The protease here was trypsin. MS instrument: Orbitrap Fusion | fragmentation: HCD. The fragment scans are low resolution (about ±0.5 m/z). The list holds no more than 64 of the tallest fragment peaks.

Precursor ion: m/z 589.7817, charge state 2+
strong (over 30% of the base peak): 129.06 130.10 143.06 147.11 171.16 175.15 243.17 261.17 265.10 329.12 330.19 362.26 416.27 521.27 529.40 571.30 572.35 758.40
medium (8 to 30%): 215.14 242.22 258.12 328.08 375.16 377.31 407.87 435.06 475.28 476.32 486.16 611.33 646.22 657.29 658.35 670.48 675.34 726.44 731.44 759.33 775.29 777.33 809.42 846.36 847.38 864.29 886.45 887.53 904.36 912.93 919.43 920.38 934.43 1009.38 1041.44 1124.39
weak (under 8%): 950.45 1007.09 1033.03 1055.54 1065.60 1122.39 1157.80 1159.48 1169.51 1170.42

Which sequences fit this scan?
#1 QMAAMLEEQK, 95%

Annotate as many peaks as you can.
147.11: y1 +K; 777.33: y6; 919.43: y8 +AA; 775.29: b7; 904.36: b8 +E; 129.06: y1-H2O; 258.12: y2-NH3; 242.22: b2-H2O; 243.17: b2-NH3; 886.45: b8-H2O; 646.22: b6 or y5

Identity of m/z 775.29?
mz=775.29; ion=b7; description=the first 7 residues (QMAAMLE), charge 1+